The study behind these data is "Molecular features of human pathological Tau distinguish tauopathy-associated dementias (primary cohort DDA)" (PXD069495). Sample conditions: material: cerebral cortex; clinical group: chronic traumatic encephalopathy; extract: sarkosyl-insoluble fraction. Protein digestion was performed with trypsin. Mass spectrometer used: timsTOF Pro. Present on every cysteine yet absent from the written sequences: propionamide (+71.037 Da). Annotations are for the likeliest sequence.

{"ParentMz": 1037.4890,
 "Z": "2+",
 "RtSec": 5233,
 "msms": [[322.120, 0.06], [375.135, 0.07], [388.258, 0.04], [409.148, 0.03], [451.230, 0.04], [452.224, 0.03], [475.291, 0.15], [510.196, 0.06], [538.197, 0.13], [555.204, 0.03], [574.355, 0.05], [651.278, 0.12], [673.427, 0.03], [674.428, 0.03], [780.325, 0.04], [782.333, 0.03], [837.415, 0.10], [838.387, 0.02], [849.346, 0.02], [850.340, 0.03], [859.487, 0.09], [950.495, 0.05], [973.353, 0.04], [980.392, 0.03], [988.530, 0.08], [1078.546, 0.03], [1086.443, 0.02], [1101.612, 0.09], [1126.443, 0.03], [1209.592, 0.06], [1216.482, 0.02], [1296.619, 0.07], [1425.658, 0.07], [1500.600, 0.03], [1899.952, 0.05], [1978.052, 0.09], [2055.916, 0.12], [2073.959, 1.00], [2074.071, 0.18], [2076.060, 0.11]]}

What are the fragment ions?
{"precursor": 2073.959, "y5": 475.291, "y9": 859.487, "y11": 1101.612, "y10": 988.530, "b2": 322.120, "y17": 1899.952, "y6": 574.355, "b7": 973.353, "y4": 388.258, "b3": 409.148, "b12": 1500.600, "y7": 673.427, "b8": 1086.443}

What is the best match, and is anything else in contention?
CFSCDQFIEGEVVSALGK, 99%

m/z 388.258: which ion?
Identity of m/z 388.258: y4 - the last 4 residues (ALGK), charge 1+.

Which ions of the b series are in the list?
b2, b3, b7, b8 and b12.

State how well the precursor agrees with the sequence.
Taking 1037.4846 as the calculated m/z, the error equals +4.2 ppm.

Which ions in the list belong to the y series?
y4, y5, y6, y7, y9, y10, y11 and y17.